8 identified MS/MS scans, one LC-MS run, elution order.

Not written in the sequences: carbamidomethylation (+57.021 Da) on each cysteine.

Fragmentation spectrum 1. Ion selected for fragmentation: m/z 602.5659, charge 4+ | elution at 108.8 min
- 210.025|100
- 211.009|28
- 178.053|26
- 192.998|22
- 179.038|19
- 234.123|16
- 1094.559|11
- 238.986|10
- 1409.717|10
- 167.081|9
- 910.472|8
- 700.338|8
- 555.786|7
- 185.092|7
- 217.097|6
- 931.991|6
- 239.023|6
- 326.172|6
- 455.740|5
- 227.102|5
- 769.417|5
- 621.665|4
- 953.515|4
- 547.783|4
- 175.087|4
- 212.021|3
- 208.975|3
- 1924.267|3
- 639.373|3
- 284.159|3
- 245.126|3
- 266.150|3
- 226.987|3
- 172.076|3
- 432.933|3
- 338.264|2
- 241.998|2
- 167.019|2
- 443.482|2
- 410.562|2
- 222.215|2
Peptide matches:
1. NFPSVPEVKPFAPSPIETAHSR, 0.90
Elemental formula: C110H167N29O32 | Calculated monoisotopic mass: 2406.2332 Da | Protein's organism: Trypanosoma cruzi | Precursor neutral mass: 2406.234 Da
Peak annotations:
- 210.025|100 <unknown>
- 211.009|28 <unknown>
- 178.053|26 <unknown>
- 192.998|22 <unknown>
- 179.038|19 <unknown>
- 234.123|16 <a2>
- 1094.559|11 <y10>
- 238.986|10 <unknown>
- 1409.717|10 <y13>
- 167.081|9 <unknown>
- 910.472|8 <y8>
- 700.338|8 <y6>
- 555.786|7 <unknown>
- 185.092|7 <unknown>
- 217.097|6 <unknown>
- 931.991|6 <y17²⁺>
- 239.023|6 <unknown>
- 326.172|6 <internal VPE>
- 455.740|5 <y8²⁺>
- 227.102|5 <unknown>
- 769.417|5 <y14²⁺>
- 621.665|4 <y17³⁺>
- 953.515|4 <unknown>
- 547.783|4 <y10²⁺>
- 175.087|4 <unknown>
- 212.021|3 <unknown>
- 208.975|3 <unknown>
- 1924.267|3 <unknown>
- 639.373|3 <unknown>
- 284.159|3 <internal PSV>
- 245.126|3 <y2-NH3>
- 266.150|3 <internal PSV-H2O>
- 226.987|3 <unknown>
- 172.076|3 <unknown>
- 432.933|3 <unknown>
- 338.264|2 <unknown>
- 241.998|2 <unknown>
- 167.019|2 <unknown>
- 443.482|2 <unknown>
- 410.562|2 <unknown>
- 222.215|2 <unknown>

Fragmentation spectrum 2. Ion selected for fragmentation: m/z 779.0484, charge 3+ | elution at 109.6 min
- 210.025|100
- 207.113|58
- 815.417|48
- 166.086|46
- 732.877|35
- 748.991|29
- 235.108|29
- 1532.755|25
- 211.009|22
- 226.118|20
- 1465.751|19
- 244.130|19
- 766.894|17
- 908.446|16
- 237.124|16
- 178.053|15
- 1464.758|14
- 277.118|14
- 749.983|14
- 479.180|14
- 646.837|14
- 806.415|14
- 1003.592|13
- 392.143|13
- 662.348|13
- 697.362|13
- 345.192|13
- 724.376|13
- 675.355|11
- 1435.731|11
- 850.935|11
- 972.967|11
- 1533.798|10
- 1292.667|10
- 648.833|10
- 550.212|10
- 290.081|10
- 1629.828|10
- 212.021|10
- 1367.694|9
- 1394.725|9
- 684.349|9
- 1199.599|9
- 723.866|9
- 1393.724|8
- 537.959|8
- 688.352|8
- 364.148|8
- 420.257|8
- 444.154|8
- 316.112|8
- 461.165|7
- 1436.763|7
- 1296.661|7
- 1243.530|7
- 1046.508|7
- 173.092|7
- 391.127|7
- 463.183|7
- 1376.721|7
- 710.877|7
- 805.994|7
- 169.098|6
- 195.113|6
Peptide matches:
1. GVSFEDAPPPKLNKEVCETAF, 0.90
Elemental formula: C104H159N25O34S | Calculated monoisotopic mass: 2334.1202 Da | Precursor neutral mass: 2334.123 Da
Peak annotations:
- 210.025|100 <unknown>
- 207.113|58 <unknown>
- 815.417|48 <y14²⁺>
- 166.086|46 <y1>
- 732.877|35 <unknown>
- 748.991|29 <unknown>
- 235.108|29 <unknown>
- 1532.755|25 <y13>
- 211.009|22 <unknown>
- 226.118|20 <b3-H2O>
- 1465.751|19 <unknown>
- 244.130|19 <b3>
- 766.894|17 <y13²⁺>
- 908.446|16 <y16²⁺>
- 237.124|16 <y2>
- 178.053|15 <unknown>
- 1464.758|14 <unknown>
- 277.118|14 <unknown>
- 749.983|14 <unknown>
- 479.180|14 <internal SFED>
- 646.837|14 <unknown>
- 806.415|14 <y14-H2O²⁺>
- 1003.592|13 <unknown>
- 392.143|13 <internal FED>
- 662.348|13 <unknown>
- 697.362|13 <unknown>
- 345.192|13 <unknown>
- 724.376|13 <unknown>
- 675.355|11 <unknown>
- 1435.731|11 <y12>
- 850.935|11 <y15²⁺>
- 972.967|11 <y17²⁺>
- 1533.798|10 <unknown>
- 1292.667|10 <unknown>
- 648.833|10 <unknown>
- 550.212|10 <unknown>
- 290.081|10 <unknown>
- 1629.828|10 <y14>
- 212.021|10 <unknown>
- 1367.694|9 <unknown>
- 1394.725|9 <unknown>
- 684.349|9 <unknown>
- 1199.599|9 <unknown>
- 723.866|9 <unknown>
- 1393.724|8 <unknown>
- 537.959|8 <unknown>
- 688.352|8 <unknown>
- 364.148|8 <internal SFE>
- 420.257|8 <internal PPPK>
- 444.154|8 <unknown>
- 316.112|8 <internal EDA>
- 461.165|7 <unknown>
- 1436.763|7 <unknown>
- 1296.661|7 <unknown>
- 1243.530|7 <unknown>
- 1046.508|7 <y18²⁺>
- 173.092|7 <unknown>
- 391.127|7 <internal CET>
- 463.183|7 <internal FEDA>
- 1376.721|7 <unknown>
- 710.877|7 <unknown>
- 805.994|7 <unknown>
- 169.098|6 <unknown>
- 195.113|6 <unknown>

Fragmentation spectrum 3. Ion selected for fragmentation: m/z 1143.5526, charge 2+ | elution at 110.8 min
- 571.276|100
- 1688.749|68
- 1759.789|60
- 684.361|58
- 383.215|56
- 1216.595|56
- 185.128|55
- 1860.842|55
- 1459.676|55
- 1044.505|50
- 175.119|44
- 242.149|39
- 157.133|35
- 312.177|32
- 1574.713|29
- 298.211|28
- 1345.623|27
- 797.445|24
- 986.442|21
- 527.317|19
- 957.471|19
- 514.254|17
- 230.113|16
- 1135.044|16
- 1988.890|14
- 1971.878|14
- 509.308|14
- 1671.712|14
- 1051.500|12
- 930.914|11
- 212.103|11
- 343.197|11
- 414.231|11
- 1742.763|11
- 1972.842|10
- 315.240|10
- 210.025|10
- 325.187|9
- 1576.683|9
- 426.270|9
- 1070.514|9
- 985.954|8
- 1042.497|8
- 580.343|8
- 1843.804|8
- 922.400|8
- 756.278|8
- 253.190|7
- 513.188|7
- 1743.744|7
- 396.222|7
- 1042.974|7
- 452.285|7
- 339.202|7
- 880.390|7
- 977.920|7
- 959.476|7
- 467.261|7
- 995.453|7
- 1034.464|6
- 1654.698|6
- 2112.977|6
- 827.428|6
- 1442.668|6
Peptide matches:
1. AIIQTANDNEATSCILGMAHR, 0.99
Elemental formula: C93H156N30O33S2 | Calculated monoisotopic mass: 2285.0892 Da | Precursor neutral mass: 2285.091 Da
Peak annotations:
- 571.276|100 <y5>
- 1688.749|68 <y15>
- 1759.789|60 <y16>
- 684.361|58 <y6>
- 383.215|56 <y3>
- 1216.595|56 <y11>
- 185.128|55 <b2>
- 1860.842|55 <y17>
- 1459.676|55 <y13>
- 1044.505|50 <y9>
- 175.119|44 <y1>
- 242.149|39 <internal IQ>
- 157.133|35 <a2>
- 312.177|32 <y2>
- 1574.713|29 <y14>
- 298.211|28 <b3>
- 1345.623|27 <y12>
- 797.445|24 <y7>
- 986.442|21 <y18-NH3²⁺>
- 527.317|19 <b5>
- 957.471|19 <y8>
- 514.254|17 <y4>
- 230.113|16 <internal QT>
- 1135.044|16 <precursor-NH3²⁺>
- 1988.890|14 <y18>
- 1971.878|14 <y18-NH3>
- 509.308|14 <b5-H2O>
- 1671.712|14 <y15-NH3>
- 1051.500|12 <y19²⁺>
- 930.914|11 <y17²⁺>
- 212.103|11 <internal QT-H2O>
- 343.197|11 <internal IQT>
- 414.231|11 <internal IQTA>
- 1742.763|11 <y16-NH3>
- 1972.842|10 <unknown>
- 315.240|10 <unknown>
- 210.025|10 <unknown>
- 325.187|9 <internal IQT-H2O>
- 1576.683|9 <unknown>
- 426.270|9 <b4>
- 1070.514|9 <b10>
- 985.954|8 <y18-H2O²⁺>
- 1042.497|8 <y19-H2O²⁺>
- 580.343|8 <b6-H2O>
- 1843.804|8 <y17-NH3>
- 922.400|8 <y17-NH3²⁺>
- 756.278|8 <unknown>
- 253.190|7 <unknown>
- 513.188|7 <unknown>
- 1743.744|7 <unknown>
- 396.222|7 <unknown>
- 1042.974|7 <y19-NH3²⁺>
- 452.285|7 <unknown>
- 339.202|7 <unknown>
- 880.390|7 <y16²⁺>
- 977.920|7 <unknown>
- 959.476|7 <unknown>
- 467.261|7 <unknown>
- 995.453|7 <unknown>
- 1034.464|6 <unknown>
- 1654.698|6 <unknown>
- 2112.977|6 <unknown>
- 827.428|6 <b8>
- 1442.668|6 <y13-NH3>

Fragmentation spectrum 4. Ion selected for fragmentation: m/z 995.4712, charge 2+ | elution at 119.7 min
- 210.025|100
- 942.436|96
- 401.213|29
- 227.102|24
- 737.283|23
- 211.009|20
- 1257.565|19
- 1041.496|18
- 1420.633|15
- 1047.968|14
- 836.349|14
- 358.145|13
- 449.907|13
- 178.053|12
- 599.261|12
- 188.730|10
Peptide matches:
1. VIPEMYTDVPPMTDPER, 0.90
Elemental formula: C87H136N20O29S2 | Calculated monoisotopic mass: 1988.9224 Da | Precursor neutral mass: 1988.928 Da
Peak annotations:
- 210.025|100 <unknown>
- 942.436|96 <y8>
- 401.213|29 <y3>
- 227.102|24 <internal PE>
- 737.283|23 <unknown>
- 211.009|20 <unknown>
- 1257.565|19 <y11>
- 1041.496|18 <y9>
- 1420.633|15 <y12>
- 1047.968|14 <unknown>
- 836.349|14 <unknown>
- 358.145|13 <unknown>
- 449.907|13 <unknown>
- 178.053|12 <unknown>
- 599.261|12 <unknown>
- 188.730|10 <unknown>

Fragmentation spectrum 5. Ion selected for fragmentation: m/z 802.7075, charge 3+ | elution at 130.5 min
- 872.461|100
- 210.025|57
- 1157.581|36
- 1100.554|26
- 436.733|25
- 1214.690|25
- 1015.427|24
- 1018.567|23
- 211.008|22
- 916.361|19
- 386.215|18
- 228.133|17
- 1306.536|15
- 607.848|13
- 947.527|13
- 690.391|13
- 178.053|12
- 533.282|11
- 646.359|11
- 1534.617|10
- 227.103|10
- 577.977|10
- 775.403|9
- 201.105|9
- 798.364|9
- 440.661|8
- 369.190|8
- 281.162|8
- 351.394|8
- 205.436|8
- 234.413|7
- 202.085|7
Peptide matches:
1. GQHPSYDMVYAGPMPEIFPNR, 0.90
Elemental formula: C108H156N28O31S2 | Calculated monoisotopic mass: 2405.0933 Da | Precursor neutral mass: 2405.101 Da
Peak annotations:
- 872.461|100 <y7>
- 210.025|57 <unknown>
- 1157.581|36 <y10>
- 1100.554|26 <y9>
- 436.733|25 <y7²⁺>
- 1214.690|25 <unknown>
- 1015.427|24 <b9>
- 1018.567|23 <unknown>
- 211.008|22 <unknown>
- 916.361|19 <b8>
- 386.215|18 <y3>
- 228.133|17 <unknown>
- 1306.536|15 <b12>
- 607.848|13 <unknown>
- 947.527|13 <unknown>
- 690.391|13 <unknown>
- 178.053|12 <unknown>
- 533.282|11 <y4>
- 646.359|11 <y5>
- 1534.617|10 <b14>
- 227.103|10 <internal PE>
- 577.977|10 <unknown>
- 775.403|9 <y6>
- 201.105|9 <unknown>
- 798.364|9 <unknown>
- 440.661|8 <unknown>
- 369.190|8 <y3-NH3>
- 281.162|8 <unknown>
- 351.394|8 <unknown>
- 205.436|8 <unknown>
- 234.413|7 <unknown>
- 202.085|7 <unknown>
Likely interfering peptide: LNYPVASGIPAFISR (2+, m/z 802.94): 228.133 [b2], 690.391 [y6], 947.527 [y9], 1018.567 [y10], 1214.690 [y12]

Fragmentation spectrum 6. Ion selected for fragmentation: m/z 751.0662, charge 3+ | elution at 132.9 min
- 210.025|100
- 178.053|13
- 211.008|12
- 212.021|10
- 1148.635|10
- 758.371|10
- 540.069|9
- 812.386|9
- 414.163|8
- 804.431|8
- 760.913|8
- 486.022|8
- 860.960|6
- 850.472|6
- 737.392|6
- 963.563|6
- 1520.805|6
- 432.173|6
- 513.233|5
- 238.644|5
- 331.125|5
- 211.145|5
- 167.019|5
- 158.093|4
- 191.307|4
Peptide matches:
1. SDQTVLSPFQANLIADTFRK, 0.90
Elemental formula: C100H159N27O32 | Calculated monoisotopic mass: 2250.1644 Da | Precursor neutral mass: 2250.177 Da
Peak annotations:
- 210.025|100 <unknown>
- 178.053|13 <unknown>
- 211.008|12 <unknown>
- 212.021|10 <unknown>
- 1148.635|10 <y10>
- 758.371|10 <unknown>
- 540.069|9 <unknown>
- 812.386|9 <unknown>
- 414.163|8 <b4-H2O>
- 804.431|8 <y14²⁺>
- 760.913|8 <y13²⁺>
- 486.022|8 <unknown>
- 860.960|6 <y15²⁺>
- 850.472|6 <y7>
- 737.392|6 <y6>
- 963.563|6 <y8>
- 1520.805|6 <y13>
- 432.173|6 <b4>
- 513.233|5 <b5-H2O>
- 238.644|5 <unknown>
- 331.125|5 <b3>
- 211.145|5 <unknown>
- 167.019|5 <unknown>
- 158.093|4 <unknown>
- 191.307|4 <unknown>

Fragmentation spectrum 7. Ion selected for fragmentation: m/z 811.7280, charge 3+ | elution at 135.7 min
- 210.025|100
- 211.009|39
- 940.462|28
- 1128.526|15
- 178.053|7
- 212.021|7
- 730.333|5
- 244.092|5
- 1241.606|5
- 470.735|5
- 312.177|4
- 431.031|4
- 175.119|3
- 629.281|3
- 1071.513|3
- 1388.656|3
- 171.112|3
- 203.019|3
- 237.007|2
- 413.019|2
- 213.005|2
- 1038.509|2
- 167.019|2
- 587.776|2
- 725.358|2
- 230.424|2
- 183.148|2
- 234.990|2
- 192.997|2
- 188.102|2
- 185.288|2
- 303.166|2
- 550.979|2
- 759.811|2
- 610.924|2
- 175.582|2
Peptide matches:
1. VADQMASIGATFLGMPLTGMEHR, 0.90
Elemental formula: C104H169N29O32S3 | Calculated monoisotopic mass: 2432.1651 Da | Precursor neutral mass: 2432.162 Da
Peak annotations:
- 210.025|100 <unknown>
- 211.009|39 <unknown>
- 940.462|28 <y8>
- 1128.526|15 <y10>
- 178.053|7 <unknown>
- 212.021|7 <unknown>
- 730.333|5 <y6>
- 244.092|5 <unknown>
- 1241.606|5 <y11>
- 470.735|5 <y8²⁺>
- 312.177|4 <y2>
- 431.031|4 <unknown>
- 175.119|3 <y1>
- 629.281|3 <y5>
- 1071.513|3 <y9>
- 1388.656|3 <unknown>
- 171.112|3 <b2>
- 203.019|3 <unknown>
- 237.007|2 <unknown>
- 413.019|2 <unknown>
- 213.005|2 <unknown>
- 1038.509|2 <unknown>
- 167.019|2 <unknown>
- 587.776|2 <unknown>
- 725.358|2 <unknown>
- 230.424|2 <unknown>
- 183.148|2 <unknown>
- 234.990|2 <unknown>
- 192.997|2 <unknown>
- 188.102|2 <unknown>
- 185.288|2 <unknown>
- 303.166|2 <unknown>
- 550.979|2 <unknown>
- 759.811|2 <unknown>
- 610.924|2 <unknown>
- 175.582|2 <unknown>

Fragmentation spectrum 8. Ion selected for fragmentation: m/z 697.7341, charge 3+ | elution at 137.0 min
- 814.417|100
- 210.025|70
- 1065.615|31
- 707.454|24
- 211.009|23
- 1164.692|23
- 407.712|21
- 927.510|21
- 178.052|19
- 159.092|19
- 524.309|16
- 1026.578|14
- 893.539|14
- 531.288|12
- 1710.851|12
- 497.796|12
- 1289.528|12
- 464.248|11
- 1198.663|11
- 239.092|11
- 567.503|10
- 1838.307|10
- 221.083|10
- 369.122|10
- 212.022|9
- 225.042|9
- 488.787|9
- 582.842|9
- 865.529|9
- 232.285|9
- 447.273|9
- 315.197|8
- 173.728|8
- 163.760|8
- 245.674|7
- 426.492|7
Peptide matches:
1. RVPLQLWTAVLPWEVQR, 0.90
Elemental formula: C99H155N27O23 | Calculated monoisotopic mass: 2090.1789 Da | Precursor neutral mass: 2090.180 Da
Peak annotations:
- 814.417|100 <y6>
- 210.025|70 <unknown>
- 1065.615|31 <b9>
- 707.454|24 <b6>
- 211.009|23 <unknown>
- 1164.692|23 <b10>
- 407.712|21 <y6²⁺>
- 927.510|21 <y7>
- 178.052|19 <unknown>
- 159.092|19 <immonium W>
- 524.309|16 <b9-H2O²⁺>
- 1026.578|14 <y8>
- 893.539|14 <b7>
- 531.288|12 <y4>
- 1710.851|12 <unknown>
- 497.796|12 <b8²⁺>
- 1289.528|12 <unknown>
- 464.248|11 <y7²⁺>
- 1198.663|11 <y10>
- 239.092|11 <unknown>
- 567.503|10 <unknown>
- 1838.307|10 <unknown>
- 221.083|10 <unknown>
- 369.122|10 <unknown>
- 212.022|9 <unknown>
- 225.042|9 <unknown>
- 488.787|9 <b8-H2O²⁺>
- 582.842|9 <b10²⁺>
- 865.529|9 <unknown>
- 232.285|9 <unknown>
- 447.273|9 <b7²⁺>
- 315.197|8 <unknown>
- 173.728|8 <unknown>
- 163.760|8 <unknown>
- 245.674|7 <unknown>
- 426.492|7 <unknown>

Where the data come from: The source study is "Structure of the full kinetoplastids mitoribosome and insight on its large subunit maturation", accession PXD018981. The study's record names Leishmania tarentolae and Trypanosoma cruzi cruzi. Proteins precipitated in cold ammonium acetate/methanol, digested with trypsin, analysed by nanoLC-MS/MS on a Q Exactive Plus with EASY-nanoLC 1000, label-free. Digestion protease: trypsin.